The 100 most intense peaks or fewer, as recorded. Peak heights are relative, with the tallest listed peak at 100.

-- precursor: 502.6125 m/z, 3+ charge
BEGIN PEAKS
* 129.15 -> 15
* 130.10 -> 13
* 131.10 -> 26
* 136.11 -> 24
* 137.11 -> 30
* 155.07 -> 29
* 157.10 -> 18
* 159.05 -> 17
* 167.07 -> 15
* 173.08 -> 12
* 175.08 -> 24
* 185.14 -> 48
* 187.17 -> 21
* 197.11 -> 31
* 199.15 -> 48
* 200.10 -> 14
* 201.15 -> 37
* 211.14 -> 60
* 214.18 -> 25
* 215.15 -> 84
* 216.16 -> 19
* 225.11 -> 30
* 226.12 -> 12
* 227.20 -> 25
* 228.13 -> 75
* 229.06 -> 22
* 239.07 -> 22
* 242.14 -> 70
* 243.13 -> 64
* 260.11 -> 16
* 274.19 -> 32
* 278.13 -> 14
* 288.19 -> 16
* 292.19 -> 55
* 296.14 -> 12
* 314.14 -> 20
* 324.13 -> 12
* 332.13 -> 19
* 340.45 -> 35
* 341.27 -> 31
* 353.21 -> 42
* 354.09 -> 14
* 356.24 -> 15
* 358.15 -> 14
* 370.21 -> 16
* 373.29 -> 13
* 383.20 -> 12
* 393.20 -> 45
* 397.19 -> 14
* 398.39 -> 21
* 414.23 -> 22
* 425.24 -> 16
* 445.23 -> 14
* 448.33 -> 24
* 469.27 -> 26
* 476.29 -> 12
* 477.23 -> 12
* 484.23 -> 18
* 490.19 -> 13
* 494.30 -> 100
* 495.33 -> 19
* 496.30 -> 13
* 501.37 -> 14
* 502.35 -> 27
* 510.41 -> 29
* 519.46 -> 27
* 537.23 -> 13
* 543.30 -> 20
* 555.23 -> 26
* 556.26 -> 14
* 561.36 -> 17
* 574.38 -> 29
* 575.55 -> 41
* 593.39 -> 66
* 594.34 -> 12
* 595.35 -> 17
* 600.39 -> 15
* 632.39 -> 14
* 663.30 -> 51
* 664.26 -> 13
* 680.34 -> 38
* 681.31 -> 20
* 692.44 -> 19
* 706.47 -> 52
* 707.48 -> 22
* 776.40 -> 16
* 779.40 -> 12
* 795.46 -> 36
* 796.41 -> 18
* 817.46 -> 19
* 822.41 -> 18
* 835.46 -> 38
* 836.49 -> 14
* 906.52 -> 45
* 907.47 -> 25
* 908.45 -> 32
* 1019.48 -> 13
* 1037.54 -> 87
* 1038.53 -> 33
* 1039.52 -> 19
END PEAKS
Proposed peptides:
1. VQLQMAELVTTHK[Label:13C(6)15N(2)] 99%
Molecular formula: C59[13C]6H112N16[15N]2O20S | Theoretical neutral mass: 1504.8163 Da | Precursor mass error: -0.4 ppm | Share of listed intensity explained: 35% | Protein: Rab GTPase-binding effector protein 2 (RABEP2, Q9H5N1) | Position in protein: 359-371 | Measured neutral mass: 1504.816 Da | Order taken from the database: V1-Q2, L3-Q4
Assigned peaks: 494.30 y_4; 1037.54 y_9; 228.13 b_2; 593.39 y_5; 211.14 b_2-NH3; 292.19 y_2; 706.47 y_6; 906.52 y_8; 393.20 y_3; 835.46 y_7; 1038.53 y_9 isotope; 274.19 y_2-H2O; 197.11 y_3²⁺; 137.11 y_1-H2O; 155.07 y_1; 519.46 y_9²⁺; 469.27 b_4; 907.47 y_8 isotope; 707.48 y_6 isotope; 495.33 y_4 isotope; 600.39 b_5; 836.49 y_7 isotope; 476.29 y_4-H2O; 594.34 y_5 isotope

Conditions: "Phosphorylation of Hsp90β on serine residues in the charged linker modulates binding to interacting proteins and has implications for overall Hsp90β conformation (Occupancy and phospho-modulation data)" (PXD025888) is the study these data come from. This sample is of Homo sapiens origin. The peptides were measured on Orbitrap Fusion. Low-resolution MS/MS; allow 0.5 m/z on fragment masses.